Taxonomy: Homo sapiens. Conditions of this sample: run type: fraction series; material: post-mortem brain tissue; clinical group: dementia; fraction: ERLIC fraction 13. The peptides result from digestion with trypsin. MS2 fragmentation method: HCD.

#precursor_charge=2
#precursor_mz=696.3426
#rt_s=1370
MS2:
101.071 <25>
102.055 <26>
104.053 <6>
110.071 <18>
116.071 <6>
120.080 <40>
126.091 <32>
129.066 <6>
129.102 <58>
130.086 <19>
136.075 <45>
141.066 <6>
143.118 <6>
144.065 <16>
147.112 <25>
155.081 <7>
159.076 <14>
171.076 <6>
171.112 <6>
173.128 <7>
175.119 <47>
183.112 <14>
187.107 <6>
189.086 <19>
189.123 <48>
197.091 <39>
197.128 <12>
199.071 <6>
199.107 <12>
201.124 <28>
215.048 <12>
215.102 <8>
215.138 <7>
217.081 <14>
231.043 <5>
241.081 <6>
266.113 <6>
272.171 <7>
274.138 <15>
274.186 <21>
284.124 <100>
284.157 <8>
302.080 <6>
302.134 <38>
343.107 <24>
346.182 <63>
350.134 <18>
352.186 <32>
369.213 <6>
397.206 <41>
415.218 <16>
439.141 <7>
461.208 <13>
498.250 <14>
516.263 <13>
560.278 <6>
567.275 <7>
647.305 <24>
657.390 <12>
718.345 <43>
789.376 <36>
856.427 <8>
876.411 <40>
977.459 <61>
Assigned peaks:
175.12: y1 +R
346.18: y3 +GN
461.21: y4 +D
560.28: y5 +V
647.31: y6 +S
718.35: y7 +A
789.38: y8 +A
876.41: y9 +S
977.46: y10 +T
144.07: b1 +(+42.01)-T
215.10: b2 +A
302.13: b3 +S
415.22: b4 +L
516.26: b5 +T
197.09: b2-H2O
284.12: b3-H2O
397.21: b4-H2O
498.25: b5-H2O
116.07: a1
187.11: a2
274.14: a3
141.07: int(AS-H2O)
159.08: int(AS)
171.08: int(TS-H2O)
173.13: int(SL-CO)
183.11: int(SL-H2O)
189.09: int(TS)
197.13: int(LT-H2O)
201.12: int(SL)
215.14: int(LT)
Hits:
#1 (+42.01)-TASLTSAASVDGNR, 99%
PTMs: acetylation on the N-terminus; Precursor error: +1.3 ppm; Intensity explained: 56%; Protein match: Protein NDRG2 (NDRG2, Q9UN36); Taxon: Homo sapiens; Precursor neutral mass: 1390.671 Da; Order not fixed by the main ion series: G12-N13